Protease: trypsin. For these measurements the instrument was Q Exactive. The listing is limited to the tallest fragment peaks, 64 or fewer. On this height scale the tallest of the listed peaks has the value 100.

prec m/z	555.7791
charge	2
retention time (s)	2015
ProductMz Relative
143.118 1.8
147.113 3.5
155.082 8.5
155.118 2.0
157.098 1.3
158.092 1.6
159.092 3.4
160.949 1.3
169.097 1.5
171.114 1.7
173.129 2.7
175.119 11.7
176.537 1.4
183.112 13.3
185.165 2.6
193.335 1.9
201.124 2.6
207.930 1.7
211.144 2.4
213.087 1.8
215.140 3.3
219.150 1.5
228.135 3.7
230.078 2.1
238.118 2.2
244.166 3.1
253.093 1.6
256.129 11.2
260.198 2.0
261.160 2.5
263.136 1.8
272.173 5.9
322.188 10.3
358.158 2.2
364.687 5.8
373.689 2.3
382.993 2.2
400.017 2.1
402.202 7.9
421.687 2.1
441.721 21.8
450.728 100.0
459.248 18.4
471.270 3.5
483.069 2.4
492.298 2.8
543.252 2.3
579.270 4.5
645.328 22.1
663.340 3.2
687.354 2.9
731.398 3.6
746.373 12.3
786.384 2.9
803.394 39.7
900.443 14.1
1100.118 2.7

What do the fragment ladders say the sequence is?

The neutral mass calculated from the precursor m/z 555.7791 and charge 2+ is 1109.544 Da.

y-ion ladder, read starting at the C-terminus, from H2O plus a proton (19.018):
y1 175.119: +156.101 = R
y2 322.188: +147.069 = F
y3 459.248: +137.060 = H
y4 645.328: +186.080 = W
y5 746.373: +101.045 = T
y6 803.394: +57.021 = G
y7 900.443: +97.049 = P
Beyond the last y ion, up to the whole peptide (MH+): 210.11 = an unread stretch

Together the steps give [gap 210.11]PGTWHFR, with each open stretch written as its mass.

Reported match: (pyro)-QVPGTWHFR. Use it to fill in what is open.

- (pyro)-QV: calculated 210.100, observed 210.11
Its calculated mass is 1109.541 Da, and the precursor gives 1109.544.

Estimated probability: 0.99
Assigned peaks: y1 = 175.12 | y2 = 322.19 | y3 = 459.25 | y4 = 645.33 | y5 = 746.37 | y5 2+ = 373.69 | y6 = 803.39 | y6 2+ = 402.20 | y7 = 900.44 | y7 2+ = 450.73 | y1-NH3 = 158.09 | y5-H2O 2+ = 364.69 | y7-H2O 2+ = 441.72 | a2 = 183.11 | int. PG = 155.08 | int. PGT-H2O = 238.12 | int. PGT = 256.13 | int. PGTWH = 579.27 | W immonium = 159.09